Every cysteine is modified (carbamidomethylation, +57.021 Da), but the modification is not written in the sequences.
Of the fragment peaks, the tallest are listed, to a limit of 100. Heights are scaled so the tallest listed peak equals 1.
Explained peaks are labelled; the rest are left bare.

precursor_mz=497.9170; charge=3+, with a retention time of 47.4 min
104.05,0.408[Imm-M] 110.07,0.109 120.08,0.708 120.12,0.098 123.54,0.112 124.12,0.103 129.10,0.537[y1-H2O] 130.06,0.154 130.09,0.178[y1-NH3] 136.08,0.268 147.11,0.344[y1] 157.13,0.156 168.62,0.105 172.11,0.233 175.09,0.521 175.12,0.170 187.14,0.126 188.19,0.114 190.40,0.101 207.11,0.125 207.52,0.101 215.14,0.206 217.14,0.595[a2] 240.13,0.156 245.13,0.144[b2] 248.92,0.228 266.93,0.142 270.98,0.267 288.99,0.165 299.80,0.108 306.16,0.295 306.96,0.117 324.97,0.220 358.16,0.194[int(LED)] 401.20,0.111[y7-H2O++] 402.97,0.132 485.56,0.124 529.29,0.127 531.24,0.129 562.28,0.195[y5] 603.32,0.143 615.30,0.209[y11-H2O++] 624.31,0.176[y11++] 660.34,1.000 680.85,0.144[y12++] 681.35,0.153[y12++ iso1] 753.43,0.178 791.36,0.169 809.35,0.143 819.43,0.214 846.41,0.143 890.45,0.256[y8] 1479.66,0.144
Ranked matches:
  MLEDIAEKSQAEK [high]
Chemical formula: C62H106N16O24S
Share of listed intensity explained: 32%
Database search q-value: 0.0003
Taxon: Bacillus atrophaeus
Observed mass: 1490.729 Da
Residues the ladder does not order: E3-I5, A6-K8, S9-E12

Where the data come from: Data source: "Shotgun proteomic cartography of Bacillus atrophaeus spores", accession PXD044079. Sample organism: Bacillus atrophaeus ATCC 9372. Sample conditions: strain: ATCC 9372; material: spores; extract: SDS-PAGE single band, trypsin digest. Proteins were digested with trypsin. Instrument: Q Exactive HF.